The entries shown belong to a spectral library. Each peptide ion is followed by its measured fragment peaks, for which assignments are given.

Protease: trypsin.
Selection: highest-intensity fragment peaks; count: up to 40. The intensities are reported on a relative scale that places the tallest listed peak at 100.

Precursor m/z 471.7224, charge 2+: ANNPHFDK
84.087 : 20%
169.060 : 11% = b2-NH3
186.078 : 13%
201.120 : 13%
226.152 : 17%
231.095 : 24%
244.163 : 100%
272.112 : 9%
298.194 : 11%
300.136 : 11%
326.162 : 11%
357.244 : 13%
409.213 : 19% = y3
441.684 : 19%
455.251 : 11%
463.218 : 24% = prec-NH3^2
484.263 : 5%
497.212 : 21%
506.241 : 5%
517.203 : 8%
528.246 : 11% = y4-H2O
534.246 : 6% = b5
546.266 : 9% = y4
577.199 : 11%
581.277 : 5%
616.315 : 13%
643.315 : 32% = y5
643.346 : 13%
644.327 : 29%
681.306 : 8% = b6
685.395 : 5%
721.361 : 11%
731.362 : 11%
739.366 : 8% = y6-H2O
757.377 : 16% = y6
797.335 : 9%
838.466 : 11%
882.358 : 11%
941.601 : 11%
942.431 : 85%
Match confidence: very strong, 99%

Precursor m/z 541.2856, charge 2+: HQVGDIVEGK
83.060 : 2%
84.045 : 2% = immonium E-H2O
84.081 : 24% = immonium K-NH3
86.097 : 9% = immonium L/I
102.055 : 8% = immonium E
110.071 : 100% = immonium H
129.102 : 25% = y1-H2O
130.086 : 9% = y1-NH3
138.066 : 3%
147.113 : 9% = y1
155.093 : 24%
186.124 : 8% = y2-H2O
187.107 : 2% = y2-NH3
204.134 : 34% = y2
248.114 : 6% = b2-H2O
249.098 : 18% = b2-NH3
266.124 : 33% = b2
272.123 : 2% = internal VGD
286.139 : 2% = internal GDI
315.165 : 21% = y3-H2O
333.176 : 15% = y3
347.181 : 7% = b3-H2O
365.194 : 3% = b3
383.156 : 3%
385.207 : 6% = internal VGDI
432.245 : 7% = y4
496.241 : 2%
502.205 : 3%
537.239 : 8% = b5
545.329 : 7% = y5
615.294 : 2%
622.329 : 2% = a6
650.325 : 18% = b6
717.375 : 9% = y7
718.393 : 2%
749.387 : 3% = b7
750.393 : 3%
816.445 : 16% = y8
878.428 : 6% = b8
927.484 : 6% = y9-NH3
Match confidence: very strong, 99%

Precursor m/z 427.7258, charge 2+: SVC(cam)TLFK
60.045 : 5% = a1
70.065 : 5%
72.081 : 19% = immonium V
84.081 : 6% = immonium K-NH3
86.096 : 6% = immonium L/I
87.055 : 7%
114.091 : 8%
120.081 : 11% = immonium F
129.102 : 11% = y1-H2O
130.086 : 3% = y1-NH3
133.043 : 8% = immonium C(cam)
141.102 : 2%
147.113 : 8% = y1
159.113 : 100% = a2
171.077 : 2%
187.108 : 10% = b2
215.139 : 2% = internal TL
219.149 : 2%
234.091 : 2% = internal C(cam)T-CO
244.075 : 5% = internal C(cam)T-H2O
262.085 : 6% = internal C(cam)T
276.168 : 3% = y2-H2O
294.181 : 14% = y2
357.158 : 8% = internal C(cam)TL-H2O
375.168 : 9% = internal C(cam)TL
407.267 : 4% = y3
508.313 : 4% = y4
615.347 : 3%
651.320 : 2% = y5-NH3
668.343 : 16% = y5
Match confidence: very strong, 99%

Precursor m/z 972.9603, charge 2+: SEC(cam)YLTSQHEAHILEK
147.113 : 10% = y1
189.087 : 2% = a2
191.324 : 1%
205.640 : 2%
217.082 : 4% = b2
258.145 : 4% = y2-H2O
262.140 : 9%
266.262 : 2%
274.119 : 17%
276.155 : 2% = y2
286.104 : 3%
292.129 : 12%
324.102 : 3%
375.225 : 10%
377.113 : 11% = b3
377.220 : 3%
389.240 : 14% = y3
405.216 : 17%
421.175 : 2%
449.167 : 4%
488.308 : 3%
500.292 : 3%
502.326 : 2% = y4
590.318 : 4%
639.389 : 4%
719.355 : 3%
779.430 : 100%
908.361 : 7%
976.517 : 5% = y8
1068.494 : 3%
1167.554 : 99%
1191.611 : 11% = y10
1271.180 : 3%
1292.664 : 13% = y11
1306.534 : 3% = b11
Match confidence: very strong, 99%